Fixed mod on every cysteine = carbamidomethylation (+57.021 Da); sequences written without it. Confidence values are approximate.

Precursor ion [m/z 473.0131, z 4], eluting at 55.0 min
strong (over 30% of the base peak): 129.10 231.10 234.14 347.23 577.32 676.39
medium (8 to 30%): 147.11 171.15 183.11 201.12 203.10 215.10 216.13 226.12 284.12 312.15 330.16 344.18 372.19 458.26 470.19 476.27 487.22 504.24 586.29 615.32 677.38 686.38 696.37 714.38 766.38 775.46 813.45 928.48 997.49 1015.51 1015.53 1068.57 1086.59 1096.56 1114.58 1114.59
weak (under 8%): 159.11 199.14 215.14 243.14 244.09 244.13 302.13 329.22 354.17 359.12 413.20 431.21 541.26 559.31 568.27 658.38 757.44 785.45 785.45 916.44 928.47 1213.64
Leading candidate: KNEDKVVDSVVVTELSK 0.99
Molecular formula: C81H141N21O30
Calculated mass: 1888.0153 Da
Precursor mass error: +4.2 ppm
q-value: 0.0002
Protein: CDGSH iron-sulfur domain-containing protein NEET (NEET, Q9FLI7)
Position in protein: 52-68
Taxon: Arabidopsis thaliana
Neutral mass: 1888.023 Da
Assigned peaks:
mz,ion
234.14,y2 +SK
347.23,y3 +L
476.27,y4 +E
577.32,y5 +T
676.39,y6 +V
775.46,y7 +V
372.19,b3 +KNE
487.22,b4 +D
615.32,b5 +K
714.38,b6 +V
813.45,b7 +V
928.47,b8 +D
1015.51,b9 +S
1114.58,b10 +V
1213.64,b11 +V
216.13,y2-H2O
329.22,y3-H2O
458.26,y4-H2O
559.31,y5-H2O
658.38,y6-H2O
757.44,y7-H2O
226.12,b2-NH3
354.17,b3-H2O
470.19,b4-NH3
696.37,b6-H2O
997.49,b9-H2O
1096.56,b10-H2O
686.38,a6
785.45,a7
231.10,internal TE
244.09,internal NE
284.12,internal VDS-H2O
302.13,internal VDS
312.15,internal VTE-H2O
330.16,internal VTE
344.18,internal TEL
359.12,internal NED

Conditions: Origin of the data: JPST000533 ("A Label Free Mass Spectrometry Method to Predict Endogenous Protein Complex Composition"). Sample from Arabidopsis thaliana. Protease for the digest: trypsin.